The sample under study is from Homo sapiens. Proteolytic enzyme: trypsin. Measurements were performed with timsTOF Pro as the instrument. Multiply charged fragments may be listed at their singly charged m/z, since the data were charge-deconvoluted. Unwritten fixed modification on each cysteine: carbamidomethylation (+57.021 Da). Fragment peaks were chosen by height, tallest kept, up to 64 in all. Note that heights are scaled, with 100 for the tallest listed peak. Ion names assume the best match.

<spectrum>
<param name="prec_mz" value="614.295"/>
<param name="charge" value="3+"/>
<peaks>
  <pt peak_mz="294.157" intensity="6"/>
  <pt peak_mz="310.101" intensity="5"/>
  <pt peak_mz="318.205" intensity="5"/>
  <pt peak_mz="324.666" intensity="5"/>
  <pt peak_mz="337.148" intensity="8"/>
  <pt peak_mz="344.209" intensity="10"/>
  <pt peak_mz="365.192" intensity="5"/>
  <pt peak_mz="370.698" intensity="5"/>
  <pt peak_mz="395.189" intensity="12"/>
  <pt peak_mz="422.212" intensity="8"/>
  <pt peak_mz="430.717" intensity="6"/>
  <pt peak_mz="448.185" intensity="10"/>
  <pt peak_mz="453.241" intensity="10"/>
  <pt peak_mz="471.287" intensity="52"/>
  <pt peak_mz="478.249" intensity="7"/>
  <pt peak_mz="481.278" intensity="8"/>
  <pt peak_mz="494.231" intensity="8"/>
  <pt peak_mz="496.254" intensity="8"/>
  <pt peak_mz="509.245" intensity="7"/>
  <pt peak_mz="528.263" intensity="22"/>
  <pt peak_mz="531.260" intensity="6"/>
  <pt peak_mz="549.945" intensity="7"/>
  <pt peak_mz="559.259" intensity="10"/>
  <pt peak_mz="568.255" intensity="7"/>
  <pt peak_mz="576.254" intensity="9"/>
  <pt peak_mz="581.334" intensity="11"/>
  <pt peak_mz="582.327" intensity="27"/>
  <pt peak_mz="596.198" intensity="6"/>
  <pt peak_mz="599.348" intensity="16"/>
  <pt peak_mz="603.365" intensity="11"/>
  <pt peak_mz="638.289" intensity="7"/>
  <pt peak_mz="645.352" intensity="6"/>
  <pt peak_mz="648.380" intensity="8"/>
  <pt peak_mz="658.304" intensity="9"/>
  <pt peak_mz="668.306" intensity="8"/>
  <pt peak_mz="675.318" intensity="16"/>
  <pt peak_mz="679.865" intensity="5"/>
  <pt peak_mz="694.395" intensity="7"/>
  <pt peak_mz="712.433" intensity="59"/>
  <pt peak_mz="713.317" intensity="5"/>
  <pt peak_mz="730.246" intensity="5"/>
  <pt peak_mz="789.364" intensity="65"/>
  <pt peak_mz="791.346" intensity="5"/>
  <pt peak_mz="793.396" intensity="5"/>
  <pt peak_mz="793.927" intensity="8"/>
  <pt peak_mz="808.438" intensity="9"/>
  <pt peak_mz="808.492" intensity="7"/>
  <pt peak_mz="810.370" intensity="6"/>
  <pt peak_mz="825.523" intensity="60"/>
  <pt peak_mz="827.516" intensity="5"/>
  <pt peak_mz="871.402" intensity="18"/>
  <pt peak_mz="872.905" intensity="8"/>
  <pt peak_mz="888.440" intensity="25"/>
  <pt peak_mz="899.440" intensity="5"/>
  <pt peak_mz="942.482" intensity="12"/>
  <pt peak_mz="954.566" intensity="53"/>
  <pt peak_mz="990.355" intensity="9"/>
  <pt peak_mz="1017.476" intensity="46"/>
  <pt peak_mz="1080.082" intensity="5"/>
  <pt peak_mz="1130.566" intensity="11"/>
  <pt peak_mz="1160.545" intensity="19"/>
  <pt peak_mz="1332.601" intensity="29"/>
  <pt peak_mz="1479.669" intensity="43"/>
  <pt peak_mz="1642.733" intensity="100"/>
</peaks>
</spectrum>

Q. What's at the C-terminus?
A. The residue is arginine (R).

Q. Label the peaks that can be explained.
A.
* 603.365 = y5
* 942.482 = y8 +HSD
* 1160.545 = y10 +SM
* 638.289 = y11(2+) +D
* 1332.601 = y12 +G
* 1479.669 = y13 +F
* 1642.733 = y14 +Y
* 871.402 = y15(2+) +V
* 528.263 = y9-18(2+)
* 789.364 = b14-18(2+)

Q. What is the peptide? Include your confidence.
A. VVYFGDSMHSDIFPAR
Confidence: 0.99

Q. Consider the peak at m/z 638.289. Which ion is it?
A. You are looking at y11(2+) at m/z 638.289, which corresponds to the last 11 residues (DSMHSDIFPAR), charge 2+.

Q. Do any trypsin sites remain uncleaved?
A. The peptide contains none.